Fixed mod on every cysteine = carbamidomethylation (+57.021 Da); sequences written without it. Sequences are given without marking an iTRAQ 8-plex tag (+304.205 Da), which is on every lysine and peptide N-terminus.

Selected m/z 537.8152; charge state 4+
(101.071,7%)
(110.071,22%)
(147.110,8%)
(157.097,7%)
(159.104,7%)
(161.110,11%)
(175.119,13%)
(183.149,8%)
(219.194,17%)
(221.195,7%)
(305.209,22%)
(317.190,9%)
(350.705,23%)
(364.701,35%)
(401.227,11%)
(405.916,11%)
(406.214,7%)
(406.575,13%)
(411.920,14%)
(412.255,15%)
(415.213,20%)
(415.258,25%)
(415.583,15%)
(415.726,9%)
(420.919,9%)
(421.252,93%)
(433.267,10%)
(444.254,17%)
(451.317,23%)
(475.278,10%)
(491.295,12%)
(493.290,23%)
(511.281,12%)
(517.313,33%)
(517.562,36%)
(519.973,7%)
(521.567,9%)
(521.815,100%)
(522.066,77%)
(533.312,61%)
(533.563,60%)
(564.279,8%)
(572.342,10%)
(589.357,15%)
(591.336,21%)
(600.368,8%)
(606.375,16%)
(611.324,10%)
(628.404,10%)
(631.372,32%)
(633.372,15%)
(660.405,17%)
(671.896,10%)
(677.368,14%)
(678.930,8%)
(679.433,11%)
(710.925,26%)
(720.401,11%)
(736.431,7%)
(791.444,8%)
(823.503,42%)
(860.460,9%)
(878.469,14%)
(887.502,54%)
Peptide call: QTGHTKPILEIM(ox)R (confidence 99%)
Chemical formula: C80[13C]14H162N26[15N]2O26S
Calculated monoisotopic mass: 2147.2346 Da
Precursor error: -1.4 ppm
Matched intensity: 62%
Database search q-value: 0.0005
Protein: Mitochondrial carrier (PTTT1_LOCUS53234, A0A8J9X8P5)
Protein positions: 155-167
Taxon: Phaeodactylum tricornutum
Matched peaks:
175.119	y1
564.279	y4
677.368	y5
887.502	y7
444.254	y7++
660.405	y8++
710.925	y9++
519.973	y10+++
433.267	b1
591.336	b3
364.701	b4++
631.372	b6++
421.252	b6+++
736.431	b8++
491.295	b8+++
823.503	y7-CH4SO
412.255	y7-CH4SO++
628.404	y8-CH4SO++
678.930	y9-CH4SO++
406.214	b5-H2O++
521.815	precursor-CH4SO++++
533.312	precursor-H2O++++
533.563	precursor-NH3++++
101.071	imm Q
110.071	imm H
305.209	tag ion
522.066	precursor-CH4SO++++ isotope
679.433	y9-CH4SO++ isotope

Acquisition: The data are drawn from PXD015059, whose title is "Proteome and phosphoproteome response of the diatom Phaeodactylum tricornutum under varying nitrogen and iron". This sample is of Phaeodactylum tricornutum origin. Conditions of this sample: material: cells. Cleavage enzyme: trypsin. These spectra were measured on LTQ Orbitrap Velos.